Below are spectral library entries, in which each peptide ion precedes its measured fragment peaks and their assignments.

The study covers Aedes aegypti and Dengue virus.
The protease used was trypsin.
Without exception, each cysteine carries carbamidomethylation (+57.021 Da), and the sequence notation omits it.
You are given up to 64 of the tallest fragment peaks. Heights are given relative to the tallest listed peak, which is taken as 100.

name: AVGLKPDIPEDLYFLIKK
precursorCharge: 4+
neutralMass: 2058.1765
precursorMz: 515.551
Mz: [143.117, 147.112, 158.092, 159.090, 171.113, 175.118, 197.128, 199.180, 201.122, 213.086, 214.155, 217.134, 224.139, 227.102, 227.175, 228.134, 239.211, 240.000, 242.149, 242.186, 257.161, 267.206, 272.135, 275.206, 288.202, 293.112, 311.138, 326.171, 341.218, 342.129, 353.085, 359.241, 381.080, 385.219, 388.290, 424.222, 451.772, 454.265, 455.214, 473.308, 480.292, 481.277, 488.283, 497.319, 498.303, 501.378, 511.288, 529.296, 552.336, 586.305, 624.372, 633.355, 643.343, 648.445, 651.344, 681.394, 682.388, 756.430, 764.428, 811.512, 965.493, 1039.618, 1168.661, 1265.711]
RelativeIntensity: [56, 21, 12, 3, 14, 71, 3, 7, 4, 18, 3, 7, 3, 4, 8, 4, 35, 12, 3, 4, 12, 11, 21, 15, 29, 3, 4, 7, 9, 14, 82, 11, 12, 9, 4, 7, 3, 3, 3, 3, 11, 3, 21, 52, 49, 6, 7, 12, 6, 9, 16, 4, 20, 13, 100, 3, 3, 9, 22, 12, 4, 9, 3, 9]
ann: ["a2", "y1", null, null, "b2", null, null, null, null, null, null, null, null, null, null, "b3", null, null, null, null, null, null, null, "y2", null, null, null, null, "b4", null, null, null, null, null, "y3", null, null, null, null, null, null, null, null, null, null, "y4", "prec-NH3++++", null, null, null, null, "y10++", null, "y5", null, "b7", null, null, null, "y6", null, "y8", "y9", "y10"]
Match confidence: 99%